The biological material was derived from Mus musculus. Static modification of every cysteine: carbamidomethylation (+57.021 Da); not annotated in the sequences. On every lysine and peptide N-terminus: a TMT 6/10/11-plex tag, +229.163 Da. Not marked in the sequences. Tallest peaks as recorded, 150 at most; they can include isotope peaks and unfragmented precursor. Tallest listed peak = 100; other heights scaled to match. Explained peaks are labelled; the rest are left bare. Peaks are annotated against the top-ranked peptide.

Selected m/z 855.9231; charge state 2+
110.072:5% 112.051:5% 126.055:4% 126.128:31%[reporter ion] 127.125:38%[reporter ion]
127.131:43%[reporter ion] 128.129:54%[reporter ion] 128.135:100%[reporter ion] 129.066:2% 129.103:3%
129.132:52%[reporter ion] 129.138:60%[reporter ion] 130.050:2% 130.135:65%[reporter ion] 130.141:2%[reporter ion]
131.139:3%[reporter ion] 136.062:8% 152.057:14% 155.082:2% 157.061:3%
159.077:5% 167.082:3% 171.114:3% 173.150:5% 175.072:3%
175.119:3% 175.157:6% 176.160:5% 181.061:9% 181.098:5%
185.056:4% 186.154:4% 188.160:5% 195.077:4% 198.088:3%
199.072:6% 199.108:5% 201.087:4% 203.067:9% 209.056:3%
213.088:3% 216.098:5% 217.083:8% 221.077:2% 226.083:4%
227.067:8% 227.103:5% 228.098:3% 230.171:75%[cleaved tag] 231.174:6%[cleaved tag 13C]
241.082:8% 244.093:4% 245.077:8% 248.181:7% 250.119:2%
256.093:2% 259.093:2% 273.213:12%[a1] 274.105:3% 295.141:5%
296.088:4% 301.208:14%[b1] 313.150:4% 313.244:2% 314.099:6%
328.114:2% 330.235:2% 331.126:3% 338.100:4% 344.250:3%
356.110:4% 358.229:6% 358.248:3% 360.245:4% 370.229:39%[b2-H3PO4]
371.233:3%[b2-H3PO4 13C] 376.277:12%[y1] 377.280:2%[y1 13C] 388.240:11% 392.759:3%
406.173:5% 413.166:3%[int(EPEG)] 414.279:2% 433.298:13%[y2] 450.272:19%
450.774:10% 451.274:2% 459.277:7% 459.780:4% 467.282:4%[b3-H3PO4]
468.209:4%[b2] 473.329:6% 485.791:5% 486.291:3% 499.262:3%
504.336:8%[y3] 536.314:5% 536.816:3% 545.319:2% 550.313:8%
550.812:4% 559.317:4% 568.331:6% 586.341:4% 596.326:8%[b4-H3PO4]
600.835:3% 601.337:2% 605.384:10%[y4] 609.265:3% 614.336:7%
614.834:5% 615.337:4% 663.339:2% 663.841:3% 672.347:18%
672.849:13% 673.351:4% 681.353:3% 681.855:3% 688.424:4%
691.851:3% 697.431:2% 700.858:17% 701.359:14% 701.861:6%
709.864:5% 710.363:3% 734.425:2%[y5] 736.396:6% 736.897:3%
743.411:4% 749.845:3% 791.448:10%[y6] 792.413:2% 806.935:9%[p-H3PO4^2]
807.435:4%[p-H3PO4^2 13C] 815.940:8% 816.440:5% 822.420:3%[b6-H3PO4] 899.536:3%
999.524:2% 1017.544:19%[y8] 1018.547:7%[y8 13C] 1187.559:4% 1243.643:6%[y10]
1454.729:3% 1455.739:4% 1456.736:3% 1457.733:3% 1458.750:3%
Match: AS(ph)PEPEGETAGK
Estimated confidence: secure, 99%
PTMs: phosphorylation on S2 | Molecular formula: C64[13C]8H118N15[15N]2O28P | Theoretical neutral mass: 1709.8279 Da | Precursor mass error: +2.2 ppm | Share of listed intensity explained: 56% | Protein's organism: Mus musculus | Measured neutral mass: 1709.832 Da